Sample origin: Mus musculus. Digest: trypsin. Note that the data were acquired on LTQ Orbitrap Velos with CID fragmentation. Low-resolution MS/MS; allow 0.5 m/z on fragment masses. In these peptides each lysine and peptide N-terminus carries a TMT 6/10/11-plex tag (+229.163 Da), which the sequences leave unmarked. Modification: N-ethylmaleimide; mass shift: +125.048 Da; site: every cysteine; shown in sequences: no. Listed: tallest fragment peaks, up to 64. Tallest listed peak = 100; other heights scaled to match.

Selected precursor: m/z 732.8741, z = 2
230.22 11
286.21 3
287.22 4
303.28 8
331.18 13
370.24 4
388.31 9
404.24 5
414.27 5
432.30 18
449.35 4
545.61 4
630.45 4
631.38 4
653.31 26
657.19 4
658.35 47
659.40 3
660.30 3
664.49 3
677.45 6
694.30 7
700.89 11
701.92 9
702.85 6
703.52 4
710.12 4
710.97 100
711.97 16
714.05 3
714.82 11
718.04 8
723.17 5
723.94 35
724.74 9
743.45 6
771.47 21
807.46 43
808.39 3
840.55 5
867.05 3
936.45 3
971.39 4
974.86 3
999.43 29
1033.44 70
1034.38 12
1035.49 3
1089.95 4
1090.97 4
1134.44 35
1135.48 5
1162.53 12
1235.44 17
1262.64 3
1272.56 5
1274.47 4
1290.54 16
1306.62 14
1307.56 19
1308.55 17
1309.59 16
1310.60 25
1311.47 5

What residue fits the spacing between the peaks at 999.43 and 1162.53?
The spacing of 163.10 matches tyrosine (Y), whose residue mass is 163.06.

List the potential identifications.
{"TTPEICYQR": 0.99}

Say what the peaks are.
[(286.21, "y2-17"), (331.18, "b1"), (414.27, "b2-18"), (432.30, "b2"), (658.35, "b4"), (659.40, "b4 isotope"), (694.30, "y4"), (723.94, "precursor-18^2+"), (743.45, "a5"), (771.47, "b5"), (807.46, "y5"), (808.39, "y5 isotope"), (936.45, "y6"), (999.43, "b6"), (1033.44, "y7"), (1034.38, "y7 isotope"), (1134.44, "y8"), (1135.48, "y8 isotope"), (1162.53, "b7"), (1262.64, "a8"), (1272.56, "b8-18"), (1290.54, "b8")]

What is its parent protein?
Thymidine kinase 2, mitochondrial (Tk2, Q9R088), residues 189 to 197.

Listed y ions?
y4, y5, y6, y7 and y8.

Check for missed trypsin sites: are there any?
Zero missed sites.

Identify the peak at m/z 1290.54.
At m/z 1290.54: b8, corresponding to the first 8 residues (TTPEICYQ), charge 1+.